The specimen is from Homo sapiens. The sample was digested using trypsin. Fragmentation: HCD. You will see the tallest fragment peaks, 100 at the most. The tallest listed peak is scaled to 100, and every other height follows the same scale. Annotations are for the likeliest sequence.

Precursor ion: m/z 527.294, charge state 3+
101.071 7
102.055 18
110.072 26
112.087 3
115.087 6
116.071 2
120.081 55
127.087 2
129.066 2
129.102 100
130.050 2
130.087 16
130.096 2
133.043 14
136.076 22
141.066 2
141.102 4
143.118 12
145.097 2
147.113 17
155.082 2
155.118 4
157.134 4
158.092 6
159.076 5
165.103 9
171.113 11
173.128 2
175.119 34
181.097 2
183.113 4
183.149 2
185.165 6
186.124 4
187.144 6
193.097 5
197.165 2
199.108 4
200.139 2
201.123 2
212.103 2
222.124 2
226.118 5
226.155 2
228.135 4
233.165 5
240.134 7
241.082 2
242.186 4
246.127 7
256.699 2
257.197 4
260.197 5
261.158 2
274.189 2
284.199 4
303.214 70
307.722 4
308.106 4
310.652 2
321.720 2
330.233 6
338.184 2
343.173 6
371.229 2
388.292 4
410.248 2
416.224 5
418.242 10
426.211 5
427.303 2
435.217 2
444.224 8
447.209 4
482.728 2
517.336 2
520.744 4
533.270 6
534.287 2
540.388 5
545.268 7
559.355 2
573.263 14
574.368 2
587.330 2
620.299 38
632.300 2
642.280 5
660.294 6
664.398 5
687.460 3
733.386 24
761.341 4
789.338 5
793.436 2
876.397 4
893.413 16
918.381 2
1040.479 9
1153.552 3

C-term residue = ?
It is arginine (R).

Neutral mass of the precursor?
1578.860 Da, the result of (m/z minus 1.00728) times 3.

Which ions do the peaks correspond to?
immonium R-NH3 (112.087) | immonium F (120.081) | b2^2+ (129.102) | immonium C(cam) (133.043) | AV-CO internal (143.118) | y1-NH3 (158.092) | AV internal (171.113) | LS-CO internal (173.128) | y1 (175.119) | LS-H2O internal (183.113) | KA internal (200.139) | LS internal (201.123) | LF-CO internal (233.165) | b2 (257.197) | LF internal (261.158) | AVL internal (284.199) | y2 (303.214) | FC[+57.0215] internal (308.106) | y5^2+ (310.652) | y3 (418.242) | b4 (427.303) | y7^2+ (447.209) | y8^2+ (520.744) | y4 (533.270) | b5 (540.388) | y5 (620.299) | b6 (687.460) | y6 (733.386) | y7-NH3 (876.397) | y7 (893.413) | y8 (1040.479) | y9 (1153.552)

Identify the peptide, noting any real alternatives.
KKAVLFC[+57.0215]LSDDKR, 0.99
Further peaks fit a co-eluting peptide: RGETESEEFEKLK/3 at m/z 527.93, with y1 (147.113) | y2 (260.197) | b3 (343.173) | y3 (388.292) | y4 (517.336) | b5 (573.263) | b6 (660.294) | y5 (664.398) | b7 (789.338) | b8 (918.381)